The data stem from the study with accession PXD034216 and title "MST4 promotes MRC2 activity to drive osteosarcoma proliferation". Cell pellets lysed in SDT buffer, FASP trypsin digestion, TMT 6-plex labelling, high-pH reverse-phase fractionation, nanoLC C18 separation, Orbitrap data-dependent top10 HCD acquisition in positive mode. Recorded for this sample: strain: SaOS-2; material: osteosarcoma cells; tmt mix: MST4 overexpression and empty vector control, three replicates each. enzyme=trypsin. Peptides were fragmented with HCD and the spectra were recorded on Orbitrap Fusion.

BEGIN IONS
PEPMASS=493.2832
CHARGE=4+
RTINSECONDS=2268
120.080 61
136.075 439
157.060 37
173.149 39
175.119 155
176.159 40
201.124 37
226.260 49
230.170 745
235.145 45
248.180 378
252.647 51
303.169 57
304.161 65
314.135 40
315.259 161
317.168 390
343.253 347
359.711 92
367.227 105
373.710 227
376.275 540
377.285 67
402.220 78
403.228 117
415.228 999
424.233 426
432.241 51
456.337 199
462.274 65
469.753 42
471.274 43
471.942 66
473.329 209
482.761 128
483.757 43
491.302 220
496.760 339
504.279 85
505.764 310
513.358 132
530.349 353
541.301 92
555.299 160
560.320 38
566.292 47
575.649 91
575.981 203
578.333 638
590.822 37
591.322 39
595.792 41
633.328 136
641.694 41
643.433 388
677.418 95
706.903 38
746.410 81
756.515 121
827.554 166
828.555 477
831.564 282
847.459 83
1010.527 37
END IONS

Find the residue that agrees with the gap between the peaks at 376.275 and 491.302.
Difference 115.027, in line with aspartate (D) (residue mass 115.027).

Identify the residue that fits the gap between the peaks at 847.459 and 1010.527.
The residue matching the gap of 163.068 is tyrosine (Y), residue mass 163.063.

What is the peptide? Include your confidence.
(tmt)-HHEITYVALVSDK(tmt)
Posterior probability: 99%

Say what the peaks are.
[(415.23, "b5-H2O++"), (230.17, "cleaved tag"), (578.33, "y3"), (376.28, "y1"), (136.08, "imm Y"), (424.23, "b5++"), (317.17, "b3++"), (496.76, "b6-H2O++"), (505.76, "b6++"), (373.71, "b4++"), (491.30, "y2"), (555.30, "b7++"), (633.33, "b3"), (367.23, "b1"), (847.46, "b5"), (746.41, "b4"), (252.65, "b2++"), (591.32, "b8++ isotope"), (560.32, "y3-H2O"), (1010.53, "b6"), (590.82, "b8++")]

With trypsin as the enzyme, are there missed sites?
Zero missed sites.